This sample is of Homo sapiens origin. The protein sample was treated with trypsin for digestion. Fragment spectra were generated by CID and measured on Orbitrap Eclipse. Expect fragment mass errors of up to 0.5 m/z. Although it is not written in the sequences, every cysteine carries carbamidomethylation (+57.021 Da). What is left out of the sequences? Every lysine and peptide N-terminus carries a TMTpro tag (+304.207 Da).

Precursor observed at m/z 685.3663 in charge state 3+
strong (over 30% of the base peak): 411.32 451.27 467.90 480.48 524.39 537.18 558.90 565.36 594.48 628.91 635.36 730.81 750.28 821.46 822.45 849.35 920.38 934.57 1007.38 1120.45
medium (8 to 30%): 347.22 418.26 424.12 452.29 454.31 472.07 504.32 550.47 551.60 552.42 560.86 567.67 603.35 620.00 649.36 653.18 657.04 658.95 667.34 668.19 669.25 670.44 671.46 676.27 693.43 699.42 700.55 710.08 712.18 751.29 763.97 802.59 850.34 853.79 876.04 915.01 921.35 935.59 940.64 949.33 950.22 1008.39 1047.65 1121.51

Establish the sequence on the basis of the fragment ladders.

The precursor ion at m/z 685.3663 carries charge 3+, so its neutral mass is 2053.077 Da.

Reading from the C-terminal end, the y series starts at water plus a proton (19.018):
y? 472.07: +453.05 = a gap, not read here
y? 635.36: +163.29 = Y
y? 750.28: +114.92 = D
y? 849.35: +99.07 = V
y? 920.38: +71.03 = A
y? 1007.38: +87.00 = S
y? 1120.45: +113.07 = L/I
Going from the last y ion to the whole peptide (MH+): 933.63 = a gap, not read here

For the b series, read from the N-terminus and start from a proton (1.007):
b1 418.26: +417.25 = L/I with the terminal +304.21
b2 565.36: +147.10 = F
b3 693.43: +128.07 = Q
b4 821.46: +128.03 = Q
b5 934.57: +113.11 = L/I
b6 1047.65: +113.08 = L/I

The steps fix LFQQLLSAVDY<gap 453.05>, where a mass stands for residues that they leave open. Read L as L or I.

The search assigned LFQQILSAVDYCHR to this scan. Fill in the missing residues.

C[Carbamidomethyl]HR accounts for the 453.05 gap (calc. 453.191).
Peptide mass: 2053.074 Da (calculated).

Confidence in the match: 99%
Fragment matches:
472.07	y3 +CHR
635.36	y4 +Y
750.28	y5 +D
849.35	y6 +V
920.38	y7 +A
1007.38	y8 +S
504.32	y8++
1120.45	y9 +L
560.86	y9++
418.26	b1 +L
565.36	b2 +F
693.43	b3 +Q
821.46	b4 +Q
934.57	b5 +I
1047.65	b6 +L
603.35	b8++ +SA
653.18	b9++ +V
940.64	b13++
558.90	b7-H2O++
594.48	b8-H2O++
751.29	y5 13C
822.45	b4 13C
850.34	y6 13C
921.35	y7 13C
935.59	b5 13C
1008.39	y8 13C
1121.51	y9 13C